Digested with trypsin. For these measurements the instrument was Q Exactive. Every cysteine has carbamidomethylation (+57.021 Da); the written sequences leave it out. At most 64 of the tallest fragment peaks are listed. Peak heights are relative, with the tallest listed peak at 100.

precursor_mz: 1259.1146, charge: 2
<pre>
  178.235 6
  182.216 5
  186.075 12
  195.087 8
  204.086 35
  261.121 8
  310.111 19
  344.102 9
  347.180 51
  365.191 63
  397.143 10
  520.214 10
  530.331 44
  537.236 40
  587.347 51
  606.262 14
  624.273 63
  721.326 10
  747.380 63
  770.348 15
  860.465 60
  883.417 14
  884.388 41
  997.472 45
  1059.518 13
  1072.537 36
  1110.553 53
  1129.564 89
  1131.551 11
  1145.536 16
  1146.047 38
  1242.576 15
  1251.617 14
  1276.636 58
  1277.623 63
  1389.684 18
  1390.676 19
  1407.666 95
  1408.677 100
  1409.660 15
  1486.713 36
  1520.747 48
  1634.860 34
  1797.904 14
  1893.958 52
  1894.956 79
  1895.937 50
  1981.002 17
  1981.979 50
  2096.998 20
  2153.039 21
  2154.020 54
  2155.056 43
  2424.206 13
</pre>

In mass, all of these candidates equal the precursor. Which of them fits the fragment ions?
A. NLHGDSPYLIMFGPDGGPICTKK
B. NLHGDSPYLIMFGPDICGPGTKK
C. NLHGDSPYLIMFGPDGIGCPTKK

Selected: B, NLHGDSPYLIMFGPDICGPGTKK.

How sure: 99%
Ions assigned: 195.087 internal-HG, 261.121 internal-PY, 347.180 b3-H2O, 365.191 b3, 397.143 internal-HGDS, 520.214 b5-NH3, 530.331 y5, 537.236 b5, 587.347 y6, 606.262 b6-H2O, 624.273 b6, 721.326 b7, 747.380 y7, 860.465 y8, 884.388 b8, 997.472 b9, 1072.537 y10, 1110.553 b10, 1129.564 y11, 1145.536 y21^2+, 1146.047 y21^2+ 13C, 1276.636 y12, 1407.666 y13, 1408.677 y13 13C, 1520.747 y14, 1893.958 y17, 1894.956 y17 13C, 1981.002 y18, 2153.039 y20